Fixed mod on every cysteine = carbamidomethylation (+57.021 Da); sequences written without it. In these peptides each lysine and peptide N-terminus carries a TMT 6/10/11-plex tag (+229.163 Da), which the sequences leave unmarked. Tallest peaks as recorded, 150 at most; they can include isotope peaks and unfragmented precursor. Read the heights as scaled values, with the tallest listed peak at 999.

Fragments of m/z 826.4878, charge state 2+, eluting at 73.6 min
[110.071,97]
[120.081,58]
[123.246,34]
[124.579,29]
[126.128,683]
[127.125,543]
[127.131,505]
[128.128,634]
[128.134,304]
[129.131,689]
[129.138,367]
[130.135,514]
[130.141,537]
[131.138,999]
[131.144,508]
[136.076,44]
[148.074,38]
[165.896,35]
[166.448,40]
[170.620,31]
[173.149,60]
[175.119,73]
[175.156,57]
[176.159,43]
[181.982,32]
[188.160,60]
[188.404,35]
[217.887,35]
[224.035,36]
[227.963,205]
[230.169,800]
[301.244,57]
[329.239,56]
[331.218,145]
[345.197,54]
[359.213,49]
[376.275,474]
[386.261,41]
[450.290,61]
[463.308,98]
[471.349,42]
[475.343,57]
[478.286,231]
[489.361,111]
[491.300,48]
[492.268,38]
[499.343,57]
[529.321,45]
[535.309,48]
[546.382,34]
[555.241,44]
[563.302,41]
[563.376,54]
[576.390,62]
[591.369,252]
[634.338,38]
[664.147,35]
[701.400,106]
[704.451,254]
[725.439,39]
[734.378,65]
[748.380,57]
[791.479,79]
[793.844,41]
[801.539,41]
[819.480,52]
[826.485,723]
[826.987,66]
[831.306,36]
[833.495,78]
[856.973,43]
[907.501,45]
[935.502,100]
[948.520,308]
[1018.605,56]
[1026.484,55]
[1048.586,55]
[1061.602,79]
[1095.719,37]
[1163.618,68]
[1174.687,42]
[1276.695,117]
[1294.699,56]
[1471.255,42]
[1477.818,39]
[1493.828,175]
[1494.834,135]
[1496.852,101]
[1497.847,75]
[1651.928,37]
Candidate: TFLIEDQSLK
P(correct): 0.99
Not ruled out: none found
Modified residues: only the fixed ones; Elemental formula: C70[13C]8H128N14[15N]2O22; Monoisotopic mass: 1650.9598 Da; Share of listed intensity explained: 76%; Measured neutral mass: 1650.961 Da; Residues the ladder does not order: none
What each peak is: immonium F (120.081) | reporter ion (126.128) | reporter ion (127.125) | reporter ion (127.131) | reporter ion (128.128) | reporter ion (128.134) | reporter ion (129.131) | reporter ion (129.138) | reporter ion (130.135) | reporter ion (130.141) | reporter ion (131.138) | reporter ion (131.144) | intact tag (230.169) | b_1 (331.218) | y_1 (376.275) | a_2 (450.290) | y_2-H2O (471.349) | b_2 (478.286) | y_2 (489.361) | a_3 (563.376) | y_3 (576.390) | b_3 (591.369) | b_4 (704.451) | y_5 (819.480) | prec++ (826.485) | prec++ isotope (826.987) | b_5 (833.495) | b_6 (948.520) | y_7 (1061.602) | b_8 (1163.618) | y_8 (1174.687) | b_9 (1276.695)

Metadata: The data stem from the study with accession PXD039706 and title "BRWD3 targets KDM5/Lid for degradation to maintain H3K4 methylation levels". Organism(s): Drosophila melanogaster. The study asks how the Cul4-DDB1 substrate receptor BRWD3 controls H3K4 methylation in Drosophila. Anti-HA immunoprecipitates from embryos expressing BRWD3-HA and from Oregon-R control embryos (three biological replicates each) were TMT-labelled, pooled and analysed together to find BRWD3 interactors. Recorded for this sample: material: embryos; time: 18-24 h after egg laying; extract: anti-HA immunoprecipitation; mixed conditions: BRWD3-HA IP and Oregon-R control IP, 3 replicates each. Protein cleavage by trypsin. Setup: Orbitrap Fusion, HCD.